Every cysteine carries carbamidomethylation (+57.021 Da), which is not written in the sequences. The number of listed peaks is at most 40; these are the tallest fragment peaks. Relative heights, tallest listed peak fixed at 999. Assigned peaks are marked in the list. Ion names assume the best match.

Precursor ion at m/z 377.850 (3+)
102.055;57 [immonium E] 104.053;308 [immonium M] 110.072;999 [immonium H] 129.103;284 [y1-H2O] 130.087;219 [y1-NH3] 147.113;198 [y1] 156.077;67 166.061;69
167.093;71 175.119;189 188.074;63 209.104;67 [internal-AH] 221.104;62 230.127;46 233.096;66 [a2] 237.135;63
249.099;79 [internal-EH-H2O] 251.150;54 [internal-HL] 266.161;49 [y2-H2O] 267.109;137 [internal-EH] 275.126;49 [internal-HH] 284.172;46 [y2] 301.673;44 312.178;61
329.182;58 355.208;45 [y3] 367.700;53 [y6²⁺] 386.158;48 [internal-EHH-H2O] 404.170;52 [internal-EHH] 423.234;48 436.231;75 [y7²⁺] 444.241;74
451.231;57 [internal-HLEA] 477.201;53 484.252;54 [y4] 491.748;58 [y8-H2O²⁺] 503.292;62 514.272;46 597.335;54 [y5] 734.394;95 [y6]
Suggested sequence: MEHHLEAHK 0.99
Modifications: none
Molecular formula: C48H74N16O14S
Monoisotopic mass: 1130.5291 Da
Order not fixed by the main ion series: M1-E2

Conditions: The sample was obtained from Homo sapiens. The sample: material: cells; extract: HLA class I bound peptides (immunoprecipitation); fraction: SCX fraction 3. Fragmentation by HCD.